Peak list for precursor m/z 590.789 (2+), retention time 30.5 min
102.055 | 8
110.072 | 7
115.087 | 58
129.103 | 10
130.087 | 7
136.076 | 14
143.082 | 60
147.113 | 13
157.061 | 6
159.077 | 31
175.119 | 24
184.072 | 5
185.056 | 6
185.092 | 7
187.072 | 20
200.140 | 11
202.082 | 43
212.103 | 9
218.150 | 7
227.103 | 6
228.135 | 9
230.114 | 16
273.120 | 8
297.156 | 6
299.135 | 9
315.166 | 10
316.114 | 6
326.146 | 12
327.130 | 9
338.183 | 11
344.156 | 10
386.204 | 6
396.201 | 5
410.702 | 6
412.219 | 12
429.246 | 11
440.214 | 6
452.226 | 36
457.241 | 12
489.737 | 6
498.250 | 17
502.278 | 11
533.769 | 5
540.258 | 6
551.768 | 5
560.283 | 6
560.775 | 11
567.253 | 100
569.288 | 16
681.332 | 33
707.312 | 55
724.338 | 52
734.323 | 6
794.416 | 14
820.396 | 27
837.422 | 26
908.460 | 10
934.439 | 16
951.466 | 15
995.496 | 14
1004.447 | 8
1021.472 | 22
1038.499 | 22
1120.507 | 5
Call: AASNLR(cit)DNYR
Match probability: 99%
Lower-ranked matches: none
Elemental formula: C48H77N17O18 | Organism: Homo sapiens | Measured neutral mass: 1179.563 Da | Stretches of unproven order: none
Peak assignments: y(1) 175.12 | y(2) 338.18 | y(3) 452.23 | y(4) 567.25 | y(5) 724.34 | y(6) 837.42 | y(7) 951.47 | y(8) 1038.50 | b(2) 143.08 | b(3) 230.11 | b(4) 344.16 | b(5) 457.24 | y(5)-17 707.31 | y(6)-17 820.40 | y(6)-17^2+ 410.70 | y(7)-17 934.44 | y(8)-17 1021.47 | b(3)-18 212.10 | b(4)-18 326.15 | b(4)-17 327.13 | b(5)-17 440.21 | a(2) 115.09 | a(5) 429.25 | internal-AS 159.08 | internal-SN-18 184.07 | internal-NL-28 200.14 | internal-SN 202.08 | internal-NL 228.14 | internal-R(cit)D 273.12 | internal-SNL-18 297.16 | internal-SNL 315.17 | internal-LR(cit)D 386.20 | immonium Y 136.08

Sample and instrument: Source species: Homo sapiens. Experimental condition: material: saliva; clinical group: healthy; fraction: 4. Digestion enzyme: trypsin. Fragmentation used: HCD.